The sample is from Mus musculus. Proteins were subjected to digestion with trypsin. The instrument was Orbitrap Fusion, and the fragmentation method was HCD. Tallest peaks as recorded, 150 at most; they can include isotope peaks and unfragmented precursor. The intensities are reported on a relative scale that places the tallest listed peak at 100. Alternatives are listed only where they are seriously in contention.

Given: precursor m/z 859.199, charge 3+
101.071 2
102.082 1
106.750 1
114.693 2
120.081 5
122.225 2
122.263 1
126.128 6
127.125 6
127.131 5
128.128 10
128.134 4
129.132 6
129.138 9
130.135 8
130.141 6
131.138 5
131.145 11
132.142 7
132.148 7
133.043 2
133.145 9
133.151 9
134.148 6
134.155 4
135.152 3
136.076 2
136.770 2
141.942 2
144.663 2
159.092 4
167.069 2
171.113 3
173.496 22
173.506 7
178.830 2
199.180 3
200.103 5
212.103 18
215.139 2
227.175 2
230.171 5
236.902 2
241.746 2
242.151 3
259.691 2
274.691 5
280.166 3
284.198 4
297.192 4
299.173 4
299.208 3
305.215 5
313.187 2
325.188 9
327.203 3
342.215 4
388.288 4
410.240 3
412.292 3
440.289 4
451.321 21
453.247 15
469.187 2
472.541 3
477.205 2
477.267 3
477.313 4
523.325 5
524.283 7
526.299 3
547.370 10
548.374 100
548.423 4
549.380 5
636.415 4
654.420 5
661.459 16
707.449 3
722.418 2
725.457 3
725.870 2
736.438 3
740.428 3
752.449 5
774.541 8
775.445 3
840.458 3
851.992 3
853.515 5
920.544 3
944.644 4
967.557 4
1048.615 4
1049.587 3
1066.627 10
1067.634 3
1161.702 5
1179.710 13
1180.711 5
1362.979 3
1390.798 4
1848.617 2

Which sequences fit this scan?
LLGGVTIAQGGVLPNIQAVLLPK(+304.21), 99%

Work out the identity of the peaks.
451.321 -> y1+, 548.374 -> y2+, 274.691 -> y2++, 661.459 -> y3+, 774.541 -> y4+, 944.644 -> y6+, 227.175 -> b2+, 284.198 -> b3+, 440.289 -> b5+, 654.420 -> b7+, 725.457 -> b8+, 853.515 -> b9+, 967.557 -> b11+, 1066.627 -> b12+, 1179.710 -> b13+, 1390.798 -> b15+, 523.325 -> b6-H2O+, 636.415 -> b7-H2O+, 707.449 -> b8-H2O+, 1048.615 -> b12-H2O+, 1161.702 -> b13-H2O+, 199.180 -> a2+, 412.292 -> a5+, 171.113 -> int(LG), 200.103 -> int(AQ), 212.103 -> int(PN), 215.139 -> int(TI), 242.151 -> int(IQ), 299.173 -> int(QAV), 313.187 -> int(IAQ), 325.188 -> int(LPN), 327.203 -> int(LGGV), 453.247 -> int(PNIQ), 524.283 -> int(PNIQA), 101.071 -> imm. Q, 305.215 -> intact tag, 126.128 -> reporter ion, 127.125 -> reporter ion, 127.131 -> reporter ion, 128.128 -> reporter ion, 128.134 -> reporter ion, 129.132 -> reporter ion, 129.138 -> reporter ion, 130.135 -> reporter ion, 130.141 -> reporter ion, 131.138 -> reporter ion, 131.145 -> reporter ion, 132.142 -> reporter ion, 132.148 -> reporter ion, 133.145 -> reporter ion, 133.151 -> reporter ion, 134.148 -> reporter ion, 134.155 -> reporter ion, 135.152 -> reporter ion, 549.380 -> y2+ iso1, 1067.634 -> b12+ iso1, 1180.711 -> b13+ iso1

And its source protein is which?
Histone H2AX (H2ax, P27661), residues 97 to 119; it is shared, with other genes numbering 1.

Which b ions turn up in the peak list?
b2, b3, b5, b7, b8, b9, b11, b12, b13 and b15.

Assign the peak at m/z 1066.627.
That's b12+ at m/z 1066.627, in other words the first 12 residues (LLGGVTIAQGGV), charge 1+.

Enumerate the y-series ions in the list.
y1, y2, y3, y4 and y6.